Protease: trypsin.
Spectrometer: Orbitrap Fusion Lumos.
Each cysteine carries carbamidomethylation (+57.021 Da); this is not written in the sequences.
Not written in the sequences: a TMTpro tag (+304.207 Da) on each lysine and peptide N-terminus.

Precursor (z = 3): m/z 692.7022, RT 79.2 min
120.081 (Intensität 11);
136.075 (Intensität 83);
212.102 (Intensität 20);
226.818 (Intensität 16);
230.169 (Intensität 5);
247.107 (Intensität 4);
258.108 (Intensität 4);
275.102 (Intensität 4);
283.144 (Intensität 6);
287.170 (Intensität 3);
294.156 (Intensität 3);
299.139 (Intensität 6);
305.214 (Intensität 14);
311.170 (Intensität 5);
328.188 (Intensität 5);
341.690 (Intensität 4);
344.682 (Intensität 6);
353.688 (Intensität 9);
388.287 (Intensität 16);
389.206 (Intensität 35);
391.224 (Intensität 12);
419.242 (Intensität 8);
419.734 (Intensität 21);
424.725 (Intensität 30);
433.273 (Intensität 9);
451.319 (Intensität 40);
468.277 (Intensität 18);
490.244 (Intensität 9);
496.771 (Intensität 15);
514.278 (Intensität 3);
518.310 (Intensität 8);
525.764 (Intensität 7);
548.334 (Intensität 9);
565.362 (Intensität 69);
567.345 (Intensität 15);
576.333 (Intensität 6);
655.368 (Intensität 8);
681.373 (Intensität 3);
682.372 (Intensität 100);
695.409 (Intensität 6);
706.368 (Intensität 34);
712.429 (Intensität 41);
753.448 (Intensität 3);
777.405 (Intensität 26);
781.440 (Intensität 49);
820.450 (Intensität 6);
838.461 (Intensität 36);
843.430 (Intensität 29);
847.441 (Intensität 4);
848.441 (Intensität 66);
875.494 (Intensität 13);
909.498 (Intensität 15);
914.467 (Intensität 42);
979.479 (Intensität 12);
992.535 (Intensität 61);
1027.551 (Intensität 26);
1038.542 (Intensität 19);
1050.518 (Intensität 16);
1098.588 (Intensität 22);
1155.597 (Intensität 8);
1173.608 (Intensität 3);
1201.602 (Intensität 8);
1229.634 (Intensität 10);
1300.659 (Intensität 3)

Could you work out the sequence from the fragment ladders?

The precursor at m/z 692.7022, charge 3+, has a neutral mass of 2075.085 Da.

Beginning at water plus a proton (19.018), read the y ions from the C-terminus:
y1 451.319: +432.301 = K(+304.21)
y2 565.362: +114.043 = N
y3 712.429: +147.067 = F
y4 875.494: +163.065 = Y
Spacing between the final y ion and MH+: 1200.60 = a stretch that the mass alone does not identify

Reading the b ions from the N-terminus, with a proton (1.007) as the start:
b1 468.277: +467.270 = Y with the terminal +304.21
b2 567.345: +99.068 = V
b3 682.372: +115.027 = D
b4 781.440: +99.068 = V
b5 838.461: +57.021 = G
b6 909.498: +71.037 = A
b7 1038.542: +129.044 = possibly E
b8 1201.602: +163.060 = Y

What the steps support is YVDVGA<gap 129.044>YYFNK; they leave the rest open.

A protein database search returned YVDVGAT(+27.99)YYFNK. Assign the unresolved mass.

- T(+27.99): calculated 129.043, observed 129.044
Its calculated mass is 2075.086 Da, and the precursor gives 2075.085.

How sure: fairly high, 85%
Peak identities: 682.37 [b3], 136.08 [Imm-Y], 565.36 [y2], 781.44 [b4], 712.43 [y3], 451.32 [y1], 838.46 [b5], 1038.54 [b7], 468.28 [b1], 909.50 [b6], 567.35 [b2], 305.21 [tag ion], 875.49 [y4], 120.08 [Imm-F], 548.33 [y2-NH3], 1201.60 [b8], 695.41 [y3-NH3], 820.45 [b5-H2O], 258.11 [int(GAT(+27.99))], 753.45 [a4], 1173.61 [a8]